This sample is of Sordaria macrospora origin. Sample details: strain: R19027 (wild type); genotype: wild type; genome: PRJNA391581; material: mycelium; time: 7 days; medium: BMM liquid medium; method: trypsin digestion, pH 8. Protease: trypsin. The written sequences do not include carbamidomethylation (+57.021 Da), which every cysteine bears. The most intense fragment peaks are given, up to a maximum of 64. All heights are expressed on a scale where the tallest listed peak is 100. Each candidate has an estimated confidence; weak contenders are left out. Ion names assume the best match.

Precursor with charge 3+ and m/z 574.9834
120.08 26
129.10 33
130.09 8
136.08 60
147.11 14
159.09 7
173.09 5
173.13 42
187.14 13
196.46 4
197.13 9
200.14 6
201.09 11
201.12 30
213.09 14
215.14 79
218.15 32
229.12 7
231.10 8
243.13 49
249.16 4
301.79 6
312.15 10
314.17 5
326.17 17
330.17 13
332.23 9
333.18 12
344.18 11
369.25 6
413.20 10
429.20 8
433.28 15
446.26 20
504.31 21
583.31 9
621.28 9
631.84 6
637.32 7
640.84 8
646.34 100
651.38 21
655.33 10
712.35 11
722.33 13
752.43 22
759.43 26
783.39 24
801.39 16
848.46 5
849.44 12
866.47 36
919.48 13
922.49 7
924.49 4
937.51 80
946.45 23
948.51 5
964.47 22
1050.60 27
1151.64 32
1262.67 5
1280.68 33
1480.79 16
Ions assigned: 147.11 = y1+ +K; 332.23 = y3+ +GK; 433.28 = y4+ +T; 504.31 = y5+ +A; 651.38 = y6+ +F; 752.43 = y7+ +T; 866.47 = y8+ +N; 937.51 = y9+ +A; 1050.60 = y10+ +L; 1151.64 = y11+ +T; 1280.68 = y12+ +E; 640.84 = y12++; 1480.79 = y14+ +TV; 243.13 = b2+ +LE; 344.18 = b3+ +T; 129.10 = y1-H2O+; 130.09 = y1-NH3+; 848.46 = y8-H2O+; 849.44 = y8-NH3+; 1262.67 = y12-H2O+; 631.84 = y12-H2O++; 326.17 = b3-H2O+; 655.33 = b6-H2O+; 215.14 = a2+; 173.09 = internal-AT; 173.13 = internal-TV-CO; 201.12 = internal-TV; 213.09 = internal-ET-H2O; 229.12 = internal-VE; 231.10 = internal-ET; 312.15 = internal-ETV-H2O; 330.17 = internal-ETV; 120.08 = imm(F)
First choice: LETVETLANTFATGKK
Reliability: high
Not ruled out: none close
Modified residues: none | Chemical formula: C76H127N19O26 | Calculated monoisotopic mass: 1721.9200 Da | Mass error: +4.9 ppm | Explained intensity: 59% | Bond coverage: 13 of 15 | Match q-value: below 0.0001 | Protein's organism: Sordaria macrospora
Likely interfering peptide: ELTKEEAYIAELDAK, charge 3, m/z 574.96; its peaks: 218.15 = y2+; 333.18 = y3+; 446.26 = y4+; 646.34 = y6+; 759.43 = y7+; 801.39 = b7+; 922.49 = y8+; 964.47 = b8+